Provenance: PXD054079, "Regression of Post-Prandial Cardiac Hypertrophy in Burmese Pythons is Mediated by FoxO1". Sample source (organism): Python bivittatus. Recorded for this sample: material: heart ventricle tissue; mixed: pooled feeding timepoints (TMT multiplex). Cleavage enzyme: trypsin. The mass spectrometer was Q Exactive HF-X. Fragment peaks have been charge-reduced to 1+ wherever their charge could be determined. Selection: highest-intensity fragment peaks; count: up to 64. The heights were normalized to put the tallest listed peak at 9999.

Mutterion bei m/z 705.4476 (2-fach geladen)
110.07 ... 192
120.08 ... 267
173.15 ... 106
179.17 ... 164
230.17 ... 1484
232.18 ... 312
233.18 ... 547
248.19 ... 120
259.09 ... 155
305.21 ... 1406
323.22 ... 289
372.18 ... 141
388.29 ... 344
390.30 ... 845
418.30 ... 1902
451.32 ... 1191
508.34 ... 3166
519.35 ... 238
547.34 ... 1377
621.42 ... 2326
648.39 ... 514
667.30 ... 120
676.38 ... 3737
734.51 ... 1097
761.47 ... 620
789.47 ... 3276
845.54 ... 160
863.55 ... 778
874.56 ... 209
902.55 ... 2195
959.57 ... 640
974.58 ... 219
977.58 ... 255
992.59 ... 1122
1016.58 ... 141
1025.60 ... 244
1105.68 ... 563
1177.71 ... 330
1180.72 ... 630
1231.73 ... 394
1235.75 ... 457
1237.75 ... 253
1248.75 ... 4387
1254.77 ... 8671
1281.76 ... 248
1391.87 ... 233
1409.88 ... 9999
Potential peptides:
#1 [TMTpro]-LEEILGK[TMTpro] | very high
Error: +1.4 ppm | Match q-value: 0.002 | Neutral mass: 1408.881 Da | Residues whose order the peaks leave open: none
Ions assigned: 451.32 [y1 +K[TMTpro]]; 508.34 [y2 +G]; 621.42 [y3 +L]; 734.51 [y4 +I]; 863.55 [y5 +E]; 992.59 [y6 +E]; 418.30 [b1 +[TMTpro]-L]; 547.34 [b2 +E]; 676.38 [b3 +E]; 789.47 [b4 +I]; 902.55 [b5 +L]; 959.57 [b6 +G]; 845.54 [y5-H2O]; 974.58 [y6-H2O]; 390.30 [a1]; 519.35 [a2]; 648.39 [a3]; 761.47 [a4]; 874.56 [a5]; 1409.88 [prec]; 259.09 [internal-EE]; 372.18 [internal-EEI]; 305.21 [whole tag]